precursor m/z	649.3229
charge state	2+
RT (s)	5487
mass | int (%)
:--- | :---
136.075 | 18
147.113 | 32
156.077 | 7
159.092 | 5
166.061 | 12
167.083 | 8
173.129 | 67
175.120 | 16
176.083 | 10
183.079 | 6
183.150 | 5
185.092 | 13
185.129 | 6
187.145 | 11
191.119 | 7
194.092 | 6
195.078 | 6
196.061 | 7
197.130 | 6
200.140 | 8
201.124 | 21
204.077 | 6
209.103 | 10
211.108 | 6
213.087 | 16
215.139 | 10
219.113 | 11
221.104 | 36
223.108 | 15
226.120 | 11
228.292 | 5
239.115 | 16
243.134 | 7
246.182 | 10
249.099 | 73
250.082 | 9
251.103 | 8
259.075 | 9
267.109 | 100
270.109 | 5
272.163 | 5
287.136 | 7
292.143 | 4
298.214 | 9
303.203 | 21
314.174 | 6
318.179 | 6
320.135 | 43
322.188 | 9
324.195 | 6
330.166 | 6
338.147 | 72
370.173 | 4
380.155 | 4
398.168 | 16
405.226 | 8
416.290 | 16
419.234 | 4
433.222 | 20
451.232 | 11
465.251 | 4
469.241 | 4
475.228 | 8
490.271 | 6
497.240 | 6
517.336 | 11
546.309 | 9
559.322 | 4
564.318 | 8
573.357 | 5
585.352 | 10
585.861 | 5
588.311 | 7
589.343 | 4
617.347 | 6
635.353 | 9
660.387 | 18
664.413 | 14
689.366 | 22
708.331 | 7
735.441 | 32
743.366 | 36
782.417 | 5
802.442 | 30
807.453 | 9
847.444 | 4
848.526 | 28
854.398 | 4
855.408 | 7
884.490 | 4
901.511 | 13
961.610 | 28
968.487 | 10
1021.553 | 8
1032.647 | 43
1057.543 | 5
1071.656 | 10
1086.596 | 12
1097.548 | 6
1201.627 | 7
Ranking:
* SIELFNEFGNK (very likely, 90%)
PTMs: none
Molecular formula: C59H88N14O19
Share of listed intensity explained: 12%
Backbone bonds with an ion: 7 of 10
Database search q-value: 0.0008
Protein match: E3 SUMO-protein ligase RanBP2 (A0A8R2M252)
Order not fixed by the main ion series: S1-I2, N6-E7, G9-N10
Explained peaks: {"y(1)": 147.113, "a(2)": 173.129, "b(2)": 201.124, "y(3)": 318.179, "b(3)": 330.166, "y(4)": 465.251, "y(6)": 708.331, "y(7)": 855.408, "y(8)": 968.487, "y(9)": 1097.548}
Likely interfering peptide: EHALLAFTLGVK/2 at m/z 649.88, with y(2) 246.182, b(2) 267.109, y(3) 303.203, b(3) 338.147, y(4) 416.290, b(4) 451.232, y(5) 517.336, b(5) 564.318, b(6) 635.353, y(7) 735.441, b(7) 782.417, y(8) 848.526, y(9) 961.610, y(10) 1032.647

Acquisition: This sample is of Bombyx mori origin. The sample: material: whole animal; time: pupa, day 3 post-pupation; stage: pupa. Protease: trypsin. MS instrument: Orbitrap Exploris 480 | fragmentation: HCD.